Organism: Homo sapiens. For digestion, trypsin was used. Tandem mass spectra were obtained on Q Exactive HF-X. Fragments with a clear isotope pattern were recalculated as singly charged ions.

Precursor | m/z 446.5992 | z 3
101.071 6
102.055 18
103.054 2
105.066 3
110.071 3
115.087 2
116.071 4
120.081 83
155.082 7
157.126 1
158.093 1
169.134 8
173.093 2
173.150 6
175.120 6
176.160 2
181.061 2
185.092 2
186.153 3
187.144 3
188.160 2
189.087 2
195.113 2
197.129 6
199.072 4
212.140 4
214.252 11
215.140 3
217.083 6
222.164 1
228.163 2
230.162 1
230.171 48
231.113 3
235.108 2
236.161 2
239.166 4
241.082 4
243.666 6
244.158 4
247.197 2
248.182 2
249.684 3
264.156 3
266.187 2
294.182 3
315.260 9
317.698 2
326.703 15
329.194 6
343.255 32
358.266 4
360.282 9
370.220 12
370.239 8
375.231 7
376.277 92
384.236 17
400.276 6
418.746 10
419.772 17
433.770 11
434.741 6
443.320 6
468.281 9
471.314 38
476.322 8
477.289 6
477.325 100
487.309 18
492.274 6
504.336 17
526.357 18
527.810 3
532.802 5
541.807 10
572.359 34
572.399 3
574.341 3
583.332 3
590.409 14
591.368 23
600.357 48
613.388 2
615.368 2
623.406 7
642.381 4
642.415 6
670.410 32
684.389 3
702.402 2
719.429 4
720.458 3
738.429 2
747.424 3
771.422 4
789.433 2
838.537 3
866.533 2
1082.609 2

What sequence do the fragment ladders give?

The 3+ precursor at m/z 446.5992 corresponds to a neutral mass of 1336.776 Da.

Starting from water plus a proton (19.018), the y series reads from the C-terminus:
y1 376.277: +357.259 = K(+229.16)
y2 504.336: +128.059 = Q
y3 591.368: +87.032 = S
From the end of the y ladder to the whole peptide (MH+): 746.42 = an unassigned stretch

b-ion series, N-terminus onward, starting at 1.007 (a proton):
b1 343.255: +342.248 = L/I with the terminal +229.16
b2 471.314: +128.059 = Q
b3 600.357: +129.043 = E
b4 747.424: +147.067 = F
Remaining mass between the last b ion and MH+ - H2O: 572.35 = an unassigned stretch

Spectrum assigned to (tmt)-LQEFSQK(tmt) (calc. 1336.776 Da). Note that the steps do not separate L from I.

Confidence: 99%
Fragment annotation:
- imm. Q, 101.071
- imm. E, 102.055
- imm. F, 120.081
- whole tag, 230.171
- int(FS), 235.108
- y2-NH3^2, 244.158
- a1, 315.260
- b1, 343.255
- y1-H2O, 358.266
- y1, 376.277
- a2, 443.320
- b2, 471.314
- y2-NH3, 487.309
- y2, 504.336
- a3, 572.359
- y3-NH3, 574.341
- b3-NH3, 583.332
- y3, 591.368
- b3, 600.357
- a4, 719.429
- b4, 747.424